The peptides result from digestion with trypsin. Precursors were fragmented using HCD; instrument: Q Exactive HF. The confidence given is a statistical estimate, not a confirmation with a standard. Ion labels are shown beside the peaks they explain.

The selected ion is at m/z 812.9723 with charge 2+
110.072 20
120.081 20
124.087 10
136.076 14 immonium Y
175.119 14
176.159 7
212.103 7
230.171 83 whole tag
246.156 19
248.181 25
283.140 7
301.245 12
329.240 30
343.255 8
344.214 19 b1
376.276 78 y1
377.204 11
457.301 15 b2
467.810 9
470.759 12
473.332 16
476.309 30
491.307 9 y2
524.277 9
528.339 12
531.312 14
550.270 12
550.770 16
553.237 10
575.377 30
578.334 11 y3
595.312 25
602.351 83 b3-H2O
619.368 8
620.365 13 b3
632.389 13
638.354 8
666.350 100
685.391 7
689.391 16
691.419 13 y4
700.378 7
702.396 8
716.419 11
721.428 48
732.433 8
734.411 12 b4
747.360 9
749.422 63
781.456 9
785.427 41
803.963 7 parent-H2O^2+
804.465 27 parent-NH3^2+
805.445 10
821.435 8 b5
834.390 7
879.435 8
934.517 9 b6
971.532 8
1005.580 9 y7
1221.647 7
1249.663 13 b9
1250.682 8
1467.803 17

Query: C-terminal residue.
That is lysine (K).

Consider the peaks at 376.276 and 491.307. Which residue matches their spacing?
The separation is 115.031, consistent with aspartate (D) at residue mass 115.027.

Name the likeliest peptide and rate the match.
[+229.1629]-NLYNSILSDK[+229.1629] (99%)

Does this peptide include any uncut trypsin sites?
It has none.

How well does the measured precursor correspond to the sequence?
The calculated m/z comes out at 812.9692, for an error of +3.9 ppm.

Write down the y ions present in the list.
y1, y2, y3, y4 and y7.

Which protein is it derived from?
Nipped-B protein (Nipbl, A0A0G2K0J4), residues 2208 to 2217.